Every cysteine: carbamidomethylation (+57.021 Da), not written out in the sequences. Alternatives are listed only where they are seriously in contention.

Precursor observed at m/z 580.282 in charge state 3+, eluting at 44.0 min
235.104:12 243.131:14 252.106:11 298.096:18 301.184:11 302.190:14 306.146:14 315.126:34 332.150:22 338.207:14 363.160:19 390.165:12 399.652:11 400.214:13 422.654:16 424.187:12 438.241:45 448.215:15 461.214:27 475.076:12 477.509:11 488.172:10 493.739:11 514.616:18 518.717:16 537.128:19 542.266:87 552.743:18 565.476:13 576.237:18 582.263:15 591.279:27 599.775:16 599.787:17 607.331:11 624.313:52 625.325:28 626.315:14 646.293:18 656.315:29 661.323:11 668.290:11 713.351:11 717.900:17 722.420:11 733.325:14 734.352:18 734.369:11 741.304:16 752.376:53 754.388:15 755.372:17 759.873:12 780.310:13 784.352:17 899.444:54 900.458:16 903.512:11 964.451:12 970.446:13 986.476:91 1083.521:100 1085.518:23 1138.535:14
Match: NAELIDPSFQWHGPK - confident
Formula: C80H115N21O23; Monoisotopic mass: 1737.8475 Da; Share of listed intensity explained: 49%; Bonds covered: 9 of 14; Precursor neutral mass: 1737.824 Da
Peak identities: [(235.104, "internal SF"), (243.131, "internal EL"), (298.096, "b3-NH3+"), (301.184, "y3+"), (315.126, "b3+"), (363.160, "internal SFQ"), (438.241, "y4+"), (493.739, "y8++"), (542.266, "y9++"), (599.787, "y10++"), (624.313, "y5+"), (646.293, "internal PSFQW"), (656.315, "b6+"), (752.376, "y6+"), (899.444, "y7+"), (970.446, "b9-NH3+"), (986.476, "y8+"), (1083.521, "y9+")]

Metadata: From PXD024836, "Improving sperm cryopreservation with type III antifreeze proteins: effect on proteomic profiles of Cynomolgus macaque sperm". Washed sperm were sonicated in lysis buffer, and protein was quantified by BCA and digested with trypsin. Peptides were separated on a 25 cm C18 column with a nanoElute UHPLC and analysed label-free on a timsTOF Pro in PASEF mode. The sample: organism: Macaca fascicularis; material: sperm. Peptides were generated by digestion with trypsin. These spectra were measured on timsTOF Pro.